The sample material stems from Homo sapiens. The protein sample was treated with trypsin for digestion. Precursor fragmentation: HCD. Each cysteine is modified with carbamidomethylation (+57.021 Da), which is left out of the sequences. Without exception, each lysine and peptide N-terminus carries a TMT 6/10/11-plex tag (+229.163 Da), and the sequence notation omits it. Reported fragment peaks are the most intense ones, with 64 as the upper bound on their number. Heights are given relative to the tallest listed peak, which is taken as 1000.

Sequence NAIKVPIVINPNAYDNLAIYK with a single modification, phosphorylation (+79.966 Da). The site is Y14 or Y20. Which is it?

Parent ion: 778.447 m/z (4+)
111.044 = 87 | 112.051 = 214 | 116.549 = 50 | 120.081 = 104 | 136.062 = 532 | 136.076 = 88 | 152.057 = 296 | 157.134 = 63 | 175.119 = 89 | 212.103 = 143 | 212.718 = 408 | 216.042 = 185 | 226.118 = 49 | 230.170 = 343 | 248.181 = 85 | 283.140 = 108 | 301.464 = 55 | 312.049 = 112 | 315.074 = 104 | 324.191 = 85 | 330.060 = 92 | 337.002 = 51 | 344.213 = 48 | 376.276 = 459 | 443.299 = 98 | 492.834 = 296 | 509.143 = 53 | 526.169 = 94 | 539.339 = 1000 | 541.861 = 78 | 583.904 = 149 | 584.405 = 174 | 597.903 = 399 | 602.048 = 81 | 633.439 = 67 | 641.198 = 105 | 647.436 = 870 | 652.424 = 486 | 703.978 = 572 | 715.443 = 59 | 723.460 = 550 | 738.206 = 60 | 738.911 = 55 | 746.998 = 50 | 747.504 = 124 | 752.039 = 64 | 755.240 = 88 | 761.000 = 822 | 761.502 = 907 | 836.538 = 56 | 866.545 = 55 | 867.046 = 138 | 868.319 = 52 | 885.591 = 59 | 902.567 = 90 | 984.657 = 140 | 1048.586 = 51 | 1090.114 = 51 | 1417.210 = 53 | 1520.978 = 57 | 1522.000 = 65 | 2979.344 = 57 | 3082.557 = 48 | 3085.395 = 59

site: Y14 | peptide: NAIKVPIVINPNAY(ph)DNLAIYK. It is Y14, and not Y20, that fits y2 at 539.339, y3 at 652.424 and y4 at 723.460.

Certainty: confident
Fragment ions:
| m/z | ion |
|---|---|
| 136.08 | imm(Y) |
| 212.10 | internal NP |
| 216.04 | imm(Y(ph)) |
| 230.17 | cleaved tag |
| 283.14 | internal PNA |
| 315.07 | internal AY(ph) |
| 344.21 | b1 |
| 376.28 | y1 |
| 443.30 | b4++ |
| 492.83 | b5++ |
| 526.17 | internal PNAY(ph) |
| 539.34 | y2 |
| 597.90 | b7++ |
| 641.20 | internal PNAY(ph)D |
| 647.44 | b8++ |
| 652.42 | y3 |
| 703.98 | b9++ |
| 723.46 | y4 |
| 755.24 | internal PNAY(ph)DN |
| 761.00 | b10++ |
| 761.50 | b10++ 13C |
| 836.54 | y5 |
| 866.55 | b12++ |
| 885.59 | b4 |
| 984.66 | b5 |
| 1048.59 | y7-NH3 |